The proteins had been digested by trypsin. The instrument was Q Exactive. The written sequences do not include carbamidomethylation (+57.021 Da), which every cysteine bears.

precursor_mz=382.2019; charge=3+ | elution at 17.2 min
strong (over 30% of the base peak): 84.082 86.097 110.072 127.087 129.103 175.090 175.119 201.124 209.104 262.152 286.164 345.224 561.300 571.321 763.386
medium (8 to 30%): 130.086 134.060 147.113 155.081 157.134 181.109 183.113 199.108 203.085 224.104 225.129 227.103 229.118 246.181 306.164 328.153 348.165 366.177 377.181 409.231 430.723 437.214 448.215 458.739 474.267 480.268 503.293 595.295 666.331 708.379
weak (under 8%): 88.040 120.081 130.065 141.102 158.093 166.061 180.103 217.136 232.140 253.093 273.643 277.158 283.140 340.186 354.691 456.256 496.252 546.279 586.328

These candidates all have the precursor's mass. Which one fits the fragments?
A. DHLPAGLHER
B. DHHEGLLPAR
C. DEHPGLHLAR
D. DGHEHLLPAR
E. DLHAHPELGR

E, DLHAHPELGR. How many b and y ions match? 4 for A, 2 for B, 1 for C, 1 for D and 12 for E.

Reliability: 99%
Marked peaks: 86.097 -> L/I immonium, 88.040 -> a1, 110.072 -> H immonium, 158.093 -> y1-NH3, 175.119 -> y1, 201.124 -> a2, 229.118 -> b2, 232.140 -> y2, 277.158 -> y5-H2O++, 286.164 -> y5++, 306.164 -> y8+++, 340.186 -> internal PEL, 345.224 -> y3, 348.165 -> b3-H2O, 354.691 -> y6++, 366.177 -> b3, 437.214 -> b4, 456.256 -> y4-H2O, 458.739 -> y8++, 474.267 -> y4, 571.321 -> y5, 708.379 -> y6
Probably mixed in: LDGPPADAPHR, 3+, precursor 382.53. Ions: 409.231 -> y3, 480.268 -> y4, 595.295 -> y5, 666.331 -> y6, 763.386 -> y7